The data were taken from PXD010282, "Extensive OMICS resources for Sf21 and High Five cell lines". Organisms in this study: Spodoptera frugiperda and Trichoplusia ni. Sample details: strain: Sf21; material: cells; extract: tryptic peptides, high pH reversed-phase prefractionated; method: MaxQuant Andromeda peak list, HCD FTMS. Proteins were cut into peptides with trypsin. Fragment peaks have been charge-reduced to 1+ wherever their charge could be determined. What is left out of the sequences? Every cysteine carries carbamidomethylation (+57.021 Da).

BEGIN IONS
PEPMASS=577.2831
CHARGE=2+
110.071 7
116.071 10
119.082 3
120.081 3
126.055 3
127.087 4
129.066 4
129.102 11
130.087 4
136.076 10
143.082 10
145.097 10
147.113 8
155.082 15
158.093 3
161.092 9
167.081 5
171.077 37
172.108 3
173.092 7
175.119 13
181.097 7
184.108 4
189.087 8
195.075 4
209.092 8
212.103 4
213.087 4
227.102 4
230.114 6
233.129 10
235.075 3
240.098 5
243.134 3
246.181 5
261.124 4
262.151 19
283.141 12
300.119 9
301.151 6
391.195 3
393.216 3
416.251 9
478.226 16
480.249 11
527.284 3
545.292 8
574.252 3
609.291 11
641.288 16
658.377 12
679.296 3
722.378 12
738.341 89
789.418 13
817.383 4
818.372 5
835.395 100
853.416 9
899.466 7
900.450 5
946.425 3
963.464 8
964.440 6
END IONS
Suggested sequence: ATQMLESM[Oxidation]VK (99%)
Modifications: oxidation on M8; Elemental formula: C47H84N12O17S2; Error: -0.2 ppm; Bond coverage: 8 of 9; Protein: Pyruvate kinase (LOC118281561, A0A2H1V6Z8); Species: Spodoptera frugiperda; Observed mass: 1152.552 Da; Stretches of unproven order: A1-T2
Annotation:
129.102	y1-H2O
130.087	y1-NH3
145.097	a2
147.113	y1
155.082	b2-H2O
173.092	b2
246.181	y2
283.141	b3-H2O
301.151	b3
393.216	y3
416.251	y4-CH4SO
480.249	y4
545.292	y5-CH4SO
609.291	y5
658.377	y6-CH4SO
722.378	y6
789.418	y7-CH4SO
853.416	y7
963.464	y8-H2O
964.440	y8-NH3